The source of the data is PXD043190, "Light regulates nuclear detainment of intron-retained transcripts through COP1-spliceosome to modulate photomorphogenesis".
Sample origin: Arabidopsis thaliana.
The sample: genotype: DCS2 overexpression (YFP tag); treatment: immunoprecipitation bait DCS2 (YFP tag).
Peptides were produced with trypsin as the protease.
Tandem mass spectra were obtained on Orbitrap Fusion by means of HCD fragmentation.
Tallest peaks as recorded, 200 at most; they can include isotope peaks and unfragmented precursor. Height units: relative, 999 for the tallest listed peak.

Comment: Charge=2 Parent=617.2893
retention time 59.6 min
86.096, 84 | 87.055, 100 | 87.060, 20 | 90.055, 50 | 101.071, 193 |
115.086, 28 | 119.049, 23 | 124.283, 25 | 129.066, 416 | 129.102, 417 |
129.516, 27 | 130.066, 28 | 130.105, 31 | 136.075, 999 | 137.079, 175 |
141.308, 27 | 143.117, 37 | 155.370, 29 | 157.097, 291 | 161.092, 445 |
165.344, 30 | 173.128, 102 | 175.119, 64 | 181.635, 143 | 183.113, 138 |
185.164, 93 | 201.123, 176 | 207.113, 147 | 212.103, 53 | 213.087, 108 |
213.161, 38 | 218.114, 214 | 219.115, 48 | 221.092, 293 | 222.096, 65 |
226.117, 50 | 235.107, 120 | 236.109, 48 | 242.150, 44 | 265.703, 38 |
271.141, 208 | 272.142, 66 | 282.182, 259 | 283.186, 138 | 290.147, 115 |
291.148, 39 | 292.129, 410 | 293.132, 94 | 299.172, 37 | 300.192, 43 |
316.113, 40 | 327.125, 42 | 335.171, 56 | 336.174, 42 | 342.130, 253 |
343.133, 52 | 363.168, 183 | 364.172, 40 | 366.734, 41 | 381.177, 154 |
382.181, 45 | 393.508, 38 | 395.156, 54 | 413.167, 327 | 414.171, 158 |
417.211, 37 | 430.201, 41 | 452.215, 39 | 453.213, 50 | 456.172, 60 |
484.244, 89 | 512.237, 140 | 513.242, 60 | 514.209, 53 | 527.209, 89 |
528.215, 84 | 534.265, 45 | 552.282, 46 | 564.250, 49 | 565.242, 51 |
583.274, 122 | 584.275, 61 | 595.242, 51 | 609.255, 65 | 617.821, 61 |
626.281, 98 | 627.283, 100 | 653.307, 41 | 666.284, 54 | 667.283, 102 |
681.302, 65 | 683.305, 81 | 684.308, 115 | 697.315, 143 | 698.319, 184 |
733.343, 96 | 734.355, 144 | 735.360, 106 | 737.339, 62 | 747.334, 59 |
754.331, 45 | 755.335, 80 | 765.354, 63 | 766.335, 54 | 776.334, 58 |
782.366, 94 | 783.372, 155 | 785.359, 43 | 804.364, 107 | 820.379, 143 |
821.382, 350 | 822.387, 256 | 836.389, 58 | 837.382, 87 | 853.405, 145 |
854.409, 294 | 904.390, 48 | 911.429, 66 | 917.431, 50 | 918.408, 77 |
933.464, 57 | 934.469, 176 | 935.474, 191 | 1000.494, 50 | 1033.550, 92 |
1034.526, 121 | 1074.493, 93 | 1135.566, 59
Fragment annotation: imm(N) 87.055 | y1 90.055 | a2 129.102 | a2 M+1 130.105 | imm(Y) 136.075 | imm(Y) M+1 137.079 | b2 157.097 | y2 161.092 | y3 218.114 | y3 M+1 219.115 | int AVA 242.150 | b3 271.141 | b3 M+1 272.142 | int AYG 292.129 | int AYG M+1 293.132 | int DEA 316.113 | int PDE 342.130 | int PDE M+1 343.133 | y4-18 363.168 | y4-18 M+1 364.172 | y4 381.177 | y4 M+1 382.181 | int PDEA 413.167 | int PDEA M+1 414.171 | y5 452.215 | int NPDE 456.172 | int PDEAV 512.237 | int PDEAV M+1 513.242 | int PDEAVA 583.274 | int PDEAVA M+1 584.275 | b6-17 595.242 | b7 683.305 | y8-18 733.343 | b8 782.366 | b9-17 836.389 | b9 853.405
Candidates:
- GVNPDEAVAYGAA [99%]
Molecular formula: C53H80N14O20
Theoretical neutral mass: 1232.5673 Da
Share of listed intensity explained: 41%
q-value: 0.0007
Measured neutral mass: 1232.564 Da